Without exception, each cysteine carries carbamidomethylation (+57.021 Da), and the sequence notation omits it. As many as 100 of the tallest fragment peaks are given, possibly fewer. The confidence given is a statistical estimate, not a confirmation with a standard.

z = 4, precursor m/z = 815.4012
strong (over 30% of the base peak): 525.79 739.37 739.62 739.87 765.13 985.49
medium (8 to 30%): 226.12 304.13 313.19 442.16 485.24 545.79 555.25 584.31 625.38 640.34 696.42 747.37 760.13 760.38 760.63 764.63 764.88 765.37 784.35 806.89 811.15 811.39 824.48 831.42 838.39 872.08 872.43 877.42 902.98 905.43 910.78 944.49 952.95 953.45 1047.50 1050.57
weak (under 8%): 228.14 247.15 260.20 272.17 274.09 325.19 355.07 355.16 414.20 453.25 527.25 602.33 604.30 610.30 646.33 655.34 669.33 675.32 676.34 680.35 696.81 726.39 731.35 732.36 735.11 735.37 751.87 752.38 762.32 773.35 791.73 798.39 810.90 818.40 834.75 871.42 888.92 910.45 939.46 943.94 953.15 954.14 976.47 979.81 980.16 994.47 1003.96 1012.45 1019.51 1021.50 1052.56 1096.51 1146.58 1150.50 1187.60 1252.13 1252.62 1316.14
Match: MATPGAVQESCSPHPLTVDTQPEQAPQKPR as its M+1 isotope - strong, 90%
Theoretical neutral mass: 3256.5605 Da
Share of listed intensity explained: 57%
Bonds covered: 15 of 29
Protein match: Zinc finger protein with KRAB and SCAN domains 5 (ZKSCAN5, Q9Y2L8)
Taxon: Homo sapiens
Interpreted peaks: 226.12 (int PGA) | 228.14 (int GAV) | 272.17 (y2) | 304.13 (b3) | 313.19 (y5^2) | 325.19 (int PGAV) | 355.16 (int QPE) | 453.25 (int PGAVQ) | 525.79 (y9^2) | 602.33 (y16^3) | 610.30 (b7-H2O) | 625.38 (y5) | 640.34 (y11^2) | 680.35 (y18^3) | 696.42 (y6) | 739.37 (y27^4) | 739.62 (y27^4 13C) | 739.87 (y27^4 13C2) | 764.63 (y28^4) | 764.88 (y28^4 13C) | 765.13 (y28^4 13C2) | 791.73 (y21^3) | 810.90 (precursor-NH3^4) | 811.15 (precursor-NH3^4 13C) | 824.48 (y7) | 834.75 (y22^3) | 877.42 (y23^3) | 902.98 (y16^2) | 910.45 (y24^3) | 910.78 (y24^3 13C) | 953.15 (y26^3) | 985.49 (y27^3) | 1050.57 (y9)

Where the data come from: Organism: Homo sapiens. Recorded for this sample: strain: U2OS; treatment: hydroxyurea; time: 2 h; extract: His10-SUMO-2 conjugate purification (denaturing). Proteins were subjected to digestion with trypsin. How were the ions fragmented? By HCD.